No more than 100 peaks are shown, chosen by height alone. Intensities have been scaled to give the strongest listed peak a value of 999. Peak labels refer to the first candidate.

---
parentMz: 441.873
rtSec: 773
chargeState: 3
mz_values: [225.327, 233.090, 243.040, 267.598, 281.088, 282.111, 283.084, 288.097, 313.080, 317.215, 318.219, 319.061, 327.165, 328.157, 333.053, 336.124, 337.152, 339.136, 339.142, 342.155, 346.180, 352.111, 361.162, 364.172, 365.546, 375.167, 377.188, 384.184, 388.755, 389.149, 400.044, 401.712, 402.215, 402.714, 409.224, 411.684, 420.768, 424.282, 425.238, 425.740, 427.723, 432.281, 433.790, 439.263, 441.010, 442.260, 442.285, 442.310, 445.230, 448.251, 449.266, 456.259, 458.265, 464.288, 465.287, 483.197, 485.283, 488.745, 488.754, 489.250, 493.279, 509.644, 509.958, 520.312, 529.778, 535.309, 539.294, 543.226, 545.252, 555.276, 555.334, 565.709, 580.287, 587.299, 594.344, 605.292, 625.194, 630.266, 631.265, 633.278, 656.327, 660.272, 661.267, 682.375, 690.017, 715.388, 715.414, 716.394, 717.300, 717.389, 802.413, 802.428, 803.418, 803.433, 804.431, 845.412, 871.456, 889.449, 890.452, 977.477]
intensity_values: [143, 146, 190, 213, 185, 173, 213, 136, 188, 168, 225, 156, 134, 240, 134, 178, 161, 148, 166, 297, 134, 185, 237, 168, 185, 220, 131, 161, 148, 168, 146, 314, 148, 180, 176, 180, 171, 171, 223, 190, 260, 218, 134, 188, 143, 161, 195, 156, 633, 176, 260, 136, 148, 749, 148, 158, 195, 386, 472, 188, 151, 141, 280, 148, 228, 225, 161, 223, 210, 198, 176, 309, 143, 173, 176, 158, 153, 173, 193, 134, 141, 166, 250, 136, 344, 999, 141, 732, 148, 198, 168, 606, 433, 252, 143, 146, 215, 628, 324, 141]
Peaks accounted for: 317.215: y3 +GLK, 464.288: y4 +F, 715.388: y7 +GGH, 802.413: y8 +S, 401.712: y8++, 889.449: y9 +S, 445.230: y9++, 488.745: y10++ +S, 871.456: y9-H2O, 545.252: y11-H2O++, 339.142: int SGGH, 342.155: int GHF, 402.215: y8++ isotope, 465.287: y4 isotope, 489.250: y10++ isotope, 716.394: y7 isotope, 890.452: y9 isotope
Sequence: SEMSSSGGHFGLK
Match probability: 99%
Next best: none close
Matched intensity: 29%
Protein match: Seminal vesicle secretory protein 5 (Svs5, P30933)
Species: Mus musculus
Observed mass: 1322.597 Da
Order not fixed by the main ion series: S1-M3, G7-H9, G11-K13

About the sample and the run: Sampled organism(s): Mus musculus. The sample: material: muscle; extract: endogenous peptide extract. No protease was used to prepare these peptides. Mass spectrometer used: timsTOF HT.